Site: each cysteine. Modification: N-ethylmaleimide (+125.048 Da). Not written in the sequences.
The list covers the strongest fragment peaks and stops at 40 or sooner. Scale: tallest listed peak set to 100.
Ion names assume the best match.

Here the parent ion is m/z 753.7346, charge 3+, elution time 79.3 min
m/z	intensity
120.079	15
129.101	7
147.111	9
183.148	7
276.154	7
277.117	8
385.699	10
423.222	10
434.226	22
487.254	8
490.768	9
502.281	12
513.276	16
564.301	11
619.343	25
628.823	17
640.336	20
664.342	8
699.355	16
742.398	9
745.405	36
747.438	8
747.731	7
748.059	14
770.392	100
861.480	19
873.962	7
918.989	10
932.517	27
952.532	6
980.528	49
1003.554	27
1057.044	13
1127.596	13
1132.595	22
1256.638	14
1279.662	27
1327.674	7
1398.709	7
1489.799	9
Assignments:
immonium F	120.08
y(1)-H2O	129.10
y(1)	147.11
y(2)	276.15
int. FE	277.12
b(7)++	385.70
y(3)	423.22
b(8)++	434.23
int. PIFE	487.25
b(9)++	490.77
y(9)++	502.28
b(5)	513.28
b(10)++	564.30
y(5)	619.34
b(11)++	628.82
y(11)++	640.34
b(12)++	664.34
b(6)	699.36
a(7)	742.40
y(13)++	745.41
y(6)	747.44
precursor-H2O+++	747.73
precursor-NH3+++	748.06
b(7)	770.39
y(7)	861.48
y(15)++	873.96
b(17)++	918.99
y(8)	932.52
a(9)	952.53
b(9)	980.53
y(9)	1003.55
b(19)++	1057.04
b(10)	1127.60
y(10)	1132.60
b(11)	1256.64
y(11)	1279.66
b(12)	1327.67
b(13)	1398.71
y(13)	1489.80
Likeliest peptide: RGALDWAPIFEAANKPVFEK
Match probability: 99%
Modifications: none | Elemental formula: C106H159N27O28 | Mass error: -1.2 ppm | Observed mass: 2258.182 Da | Residues whose order the peaks leave open: R1-D5, P16-V17

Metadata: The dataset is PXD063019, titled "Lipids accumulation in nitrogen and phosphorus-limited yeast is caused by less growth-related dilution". Species in the dataset: Yarrowia lipolytica and Rhodotorula toruloides. Recorded for this sample: strain: IFO0880; material: cells; method: label-free data-dependent acquisition, Orbitrap Fusion Lumos. Enzyme used for proteolysis: trypsin. The spectra were recorded with HCD fragmentation.